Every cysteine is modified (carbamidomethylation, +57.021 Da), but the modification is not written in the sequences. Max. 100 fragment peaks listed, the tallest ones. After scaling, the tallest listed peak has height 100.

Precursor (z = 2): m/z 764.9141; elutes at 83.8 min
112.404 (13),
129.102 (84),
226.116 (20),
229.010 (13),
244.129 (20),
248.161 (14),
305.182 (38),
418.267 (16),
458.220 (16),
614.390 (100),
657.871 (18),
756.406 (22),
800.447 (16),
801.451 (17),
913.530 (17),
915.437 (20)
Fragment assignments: 248.16 = y(2) | 305.18 = y(3) | 418.27 = y(4) | 614.39 = y(6) | 800.45 = y(8) | 913.53 = y(9) | 657.87 = y(13)²⁺ | 458.22 = b(4) | 915.44 = b(9) | 129.10 = y(1)-H2O | 756.41 = p-NH3²⁺ | 244.13 = internal DK
Proposed peptides:
1. VDKDGTIADPVLGTK: confident
Chemical formula: C66H113N17O24; Theoretical neutral mass: 1527.8144 Da; Precursor mass error: -0.5 ppm; Intensity explained: 86%; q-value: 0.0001

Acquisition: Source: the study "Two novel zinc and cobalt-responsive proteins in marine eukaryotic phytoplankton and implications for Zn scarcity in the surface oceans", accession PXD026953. Protease for the digest: trypsin. Source instrument: Q Exactive.